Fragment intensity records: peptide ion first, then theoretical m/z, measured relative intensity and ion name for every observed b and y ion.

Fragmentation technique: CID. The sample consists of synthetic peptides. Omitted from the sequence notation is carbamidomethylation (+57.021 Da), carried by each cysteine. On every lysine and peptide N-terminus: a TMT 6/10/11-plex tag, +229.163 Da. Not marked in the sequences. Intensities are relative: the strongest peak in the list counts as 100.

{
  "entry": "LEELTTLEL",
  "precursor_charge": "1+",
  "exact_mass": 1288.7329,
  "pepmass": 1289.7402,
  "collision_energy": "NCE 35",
  "x": [472.297, 601.339, 714.424, 815.471, 916.519, 1029.603, 1158.646],
  "relInt": [6, 16, 20, 20, 30, 44, 100],
  "ann": ["b2", "b3", "b4", "b5", "b6", "b7", "b8"]
}

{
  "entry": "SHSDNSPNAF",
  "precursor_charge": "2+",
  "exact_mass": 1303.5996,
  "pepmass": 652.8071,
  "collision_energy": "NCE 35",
  "x": [385.685, 429.201, 448.219, 454.261, 477.728, 535.251, 541.293, 570.268, 656.320, 770.363, 851.353, 857.395],
  "relInt": [1, 3, 11, 3, 1, 35, 2, 100, 1, 6, 1, 23],
  "ann": ["b5^2+", "b6^2+", "y4", "b2", "b7^2+", "y5", "b3", "b9^2+", "b4", "b5", "y8", "b6"]
}

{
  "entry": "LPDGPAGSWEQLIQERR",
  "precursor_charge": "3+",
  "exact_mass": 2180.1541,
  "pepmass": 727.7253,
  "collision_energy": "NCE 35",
  "x": [230.635, 331.220, 343.254, 471.778, 555.334, 612.355, 701.405, 780.445, 785.410, 814.489, 837.467, 871.434, 919.961, 924.499, 942.548, 1004.029, 1110.578, 1239.621],
  "relInt": [5, 3, 10, 3, 20, 3, 2, 3, 2, 100, 2, 1, 22, 3, 1, 7, 1, 2],
  "ann": ["y3^2+", "y2", "b1", "y7^2+", "b3", "b4", "y5", "b6", "y13^2+", "y6", "b7", "y15^2+", "y16^2+", "b8", "y7", "b16^2+", "b9", "b10"]
}

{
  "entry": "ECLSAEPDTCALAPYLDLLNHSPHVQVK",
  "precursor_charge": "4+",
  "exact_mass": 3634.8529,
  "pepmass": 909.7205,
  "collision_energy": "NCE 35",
  "x": [376.276, 468.795, 475.344, 500.966, 512.311, 603.403, 631.358, 632.328, 637.862, 663.709, 687.388, 694.404, 702.471, 719.360, 725.083, 748.762, 750.946, 790.397, 802.105, 808.460, 835.788, 839.530, 865.002, 874.130, 919.439, 936.583, 946.533, 949.495, 973.174, 978.804, 995.060, 1011.826, 1016.492, 1023.615, 1030.578, 1054.513, 1087.120, 1087.535, 1122.639, 1131.519, 1160.674, 1202.654, 1232.567, 1274.717, 1463.634, 1576.719, 1647.756],
  "relInt": [3, 1, 2, 1, 1, 4, 2, 3, 1, 11, 15, 3, 3, 3, 2, 2, 6, 6, 2, 5, 2, 1, 3, 1, 32, 5, 4, 1, 1, 3, 100, 3, 1, 3, 28, 3, 7, 11, 5, 5, 2, 3, 2, 1, 2, 1, 4],
  "ann": ["y1", "y6^2+", "y2", "y11^3+", "y7^2+", "y3", "y14^3+", "b3", "y9^2+", "y15^3+", "y16^3+", "y10^2+", "y4", "b4", "y17^3+", "y18^3+", "y11^2+", "b5", "y19^3+", "y12^2+", "y20^3+", "y5", "y13^2+", "y21^3+", "b6", "y6", "y14^2+", "y23^3+", "y24^3+", "b24^3+", "y15^2+", "b25^3+", "b7", "y7", "y16^2+", "b26^3+", "y17^2+", "b27^3+", "y18^2+", "b8", "y8", "y19^2+", "b9", "y9", "b11", "b12", "b13"]
}